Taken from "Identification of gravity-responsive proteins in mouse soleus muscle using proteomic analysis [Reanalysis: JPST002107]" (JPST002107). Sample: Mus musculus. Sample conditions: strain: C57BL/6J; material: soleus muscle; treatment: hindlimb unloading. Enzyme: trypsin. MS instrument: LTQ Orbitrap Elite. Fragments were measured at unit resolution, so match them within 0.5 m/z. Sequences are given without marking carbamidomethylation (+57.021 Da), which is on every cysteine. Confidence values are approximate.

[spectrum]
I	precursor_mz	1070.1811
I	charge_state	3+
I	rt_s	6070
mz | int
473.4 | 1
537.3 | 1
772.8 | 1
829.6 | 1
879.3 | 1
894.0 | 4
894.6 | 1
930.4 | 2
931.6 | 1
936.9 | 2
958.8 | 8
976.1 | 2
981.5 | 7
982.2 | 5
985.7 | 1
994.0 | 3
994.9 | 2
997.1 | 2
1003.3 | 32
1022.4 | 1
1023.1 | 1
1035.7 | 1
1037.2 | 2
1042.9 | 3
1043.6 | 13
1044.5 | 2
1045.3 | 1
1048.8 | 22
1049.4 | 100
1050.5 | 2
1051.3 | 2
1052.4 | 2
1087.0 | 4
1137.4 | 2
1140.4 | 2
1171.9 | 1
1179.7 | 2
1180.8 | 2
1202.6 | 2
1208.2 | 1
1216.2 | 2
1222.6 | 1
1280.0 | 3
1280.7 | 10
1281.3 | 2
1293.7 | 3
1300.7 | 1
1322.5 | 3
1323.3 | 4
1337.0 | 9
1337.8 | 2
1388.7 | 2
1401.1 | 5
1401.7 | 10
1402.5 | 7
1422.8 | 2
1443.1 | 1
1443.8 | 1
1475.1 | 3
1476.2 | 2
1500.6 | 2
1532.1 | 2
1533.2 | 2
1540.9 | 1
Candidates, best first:
- SDLSRELEEISERLEEAGGATSAQIEM[+15.9949]NK (0.99)
Molecular formula: C130H218N38O54S
Calculated mass: 3207.5201 Da
Precursor mass error: +0.4 ppm
Cleavages seen: 11 of 28
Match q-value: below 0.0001
Order taken from the database: S1-D2, L3-E8, E9-E12, R13-E15, G18-T21, S22-A23, M27-K29
Peak annotations: 1293.7 is y13 | 1422.8 is y14 | 1003.3 is y27^3+ | 930.4 is b8 | 1388.7 is b12 | 894.0 is b15^2+ | 958.8 is b16^2+ | 994.0 is b17^2+ | 1137.4 is b21^2+ | 1216.2 is b23^2+ | 1280.0 is b24^2+ | 1337.0 is b25^2+ | 1401.1 is b26^2+ | 931.6 is b8 M+1